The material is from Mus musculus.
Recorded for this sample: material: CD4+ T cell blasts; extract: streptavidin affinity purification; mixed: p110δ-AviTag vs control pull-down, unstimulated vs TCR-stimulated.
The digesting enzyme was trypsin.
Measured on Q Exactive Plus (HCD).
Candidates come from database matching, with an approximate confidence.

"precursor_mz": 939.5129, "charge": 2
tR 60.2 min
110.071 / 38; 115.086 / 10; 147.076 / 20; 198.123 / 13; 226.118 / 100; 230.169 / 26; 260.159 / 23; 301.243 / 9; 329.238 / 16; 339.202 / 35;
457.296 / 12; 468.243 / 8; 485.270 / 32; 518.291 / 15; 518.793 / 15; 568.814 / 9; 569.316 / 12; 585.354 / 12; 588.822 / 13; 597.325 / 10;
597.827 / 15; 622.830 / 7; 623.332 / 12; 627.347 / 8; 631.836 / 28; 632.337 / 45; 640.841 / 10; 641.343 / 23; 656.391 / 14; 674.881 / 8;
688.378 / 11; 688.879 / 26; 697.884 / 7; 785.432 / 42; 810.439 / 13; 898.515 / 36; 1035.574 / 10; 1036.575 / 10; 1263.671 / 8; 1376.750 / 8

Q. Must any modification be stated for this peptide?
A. Modified: yes (a TMT 6/10/11-plex tag on the N-terminus).

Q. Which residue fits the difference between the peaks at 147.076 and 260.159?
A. The match is leucine or isoleucine (L/I): gap 113.083, residue mass 113.084.

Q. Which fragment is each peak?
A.
y1 147.076
y2 260.159
y4 485.270
b1 329.238
b2 457.296
b3 585.354
b4 656.391
b5 785.432
b6 898.515
b7 1035.574
b7^2 518.291
b8^2 568.814
b9^2 597.325
b10^2 640.841
y4-NH3 468.243
b10-H2O^2 631.836
b11-H2O^2 688.378
a1 301.243
internal-PQ-CO 198.123
internal-PQ 226.118
internal-LPQ 339.202
immonium H 110.071
tag ion 230.169
b7^2+i 518.793
b8^2+i 569.316
b9^2+i 597.827
b7+i 1036.575

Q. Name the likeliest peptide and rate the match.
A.
1. (+229.16)-VQQAELHTGSLPQIQ, almost certain

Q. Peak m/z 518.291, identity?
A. For m/z 518.291, the assignment is b7^2: the first 7 residues (VQQAELH), charge 2+.

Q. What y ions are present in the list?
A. y1, y2 and y4.